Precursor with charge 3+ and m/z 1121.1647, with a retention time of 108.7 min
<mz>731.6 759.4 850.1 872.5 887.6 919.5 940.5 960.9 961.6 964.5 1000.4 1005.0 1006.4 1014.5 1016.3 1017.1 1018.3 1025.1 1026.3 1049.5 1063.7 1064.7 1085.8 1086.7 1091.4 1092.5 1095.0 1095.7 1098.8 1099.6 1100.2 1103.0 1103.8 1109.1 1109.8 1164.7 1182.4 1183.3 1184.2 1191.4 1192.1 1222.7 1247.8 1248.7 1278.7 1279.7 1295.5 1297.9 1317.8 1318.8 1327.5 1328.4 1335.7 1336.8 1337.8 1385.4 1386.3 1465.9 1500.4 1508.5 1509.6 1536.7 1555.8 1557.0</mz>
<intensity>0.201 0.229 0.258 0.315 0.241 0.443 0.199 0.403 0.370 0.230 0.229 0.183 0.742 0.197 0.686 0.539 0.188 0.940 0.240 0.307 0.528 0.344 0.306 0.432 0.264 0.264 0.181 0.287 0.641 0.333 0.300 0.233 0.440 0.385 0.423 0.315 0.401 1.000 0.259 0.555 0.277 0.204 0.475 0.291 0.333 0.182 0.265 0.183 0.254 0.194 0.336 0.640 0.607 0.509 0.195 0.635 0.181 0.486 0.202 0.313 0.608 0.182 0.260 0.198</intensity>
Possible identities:
* ESESC(cam)DC(cam)LQGFQM(ox)THSLGGGTGSGMGTLLISK	99%
Mods: carbamidomethylation on C5, carbamidomethylation on C7 and oxidation on M13; Molecular formula: C136H221N39O52S4; Monoisotopic mass: 3360.4731 Da; Share of listed intensity explained: 44%; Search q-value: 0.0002; Protein: Tubulin beta chain (CGI_10010163, K1PN21); Position in protein: 123-154; Protein's organism: Magallana gigas; Neutral mass: 3360.472 Da; Order taken from the database: E1-S2, E3-C5, Q9-G10, T14-L17, G24-M25, G26-K32
Annotation: y7+ at 731.6, y17-H2O++ at 759.4, y19++ at 887.6, y9+ at 919.5, y20++ at 960.9, b17-H2O++ at 1005.0, y10+ at 1006.4, y21++ at 1025.1, y30+++ at 1049.5, y11+ at 1063.7, y11+ M+1 at 1064.7, b9-H2O+ at 1091.4, y22++ at 1098.8, y12+ at 1164.7, y24++ at 1191.4, y25++ at 1247.8, y14+ at 1278.7, y14+ M+1 at 1279.7, b11-H2O+ at 1295.5, y26++ at 1327.5, y15+ at 1335.7, y15+ M+1 at 1336.8, y27++ at 1385.4, b29++ or y29++ at 1508.5, b30-H2O++ at 1555.8

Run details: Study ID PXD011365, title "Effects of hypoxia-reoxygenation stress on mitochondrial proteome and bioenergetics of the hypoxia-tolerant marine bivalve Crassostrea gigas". The sample was obtained from Magallana gigas. The sample: material: gill mitochondria; extract: phosphoprotein-enriched mitochondrial proteins. Digest: trypsin. The fragments were produced by CID. MS2 resolution: low (0.5 m/z tolerance).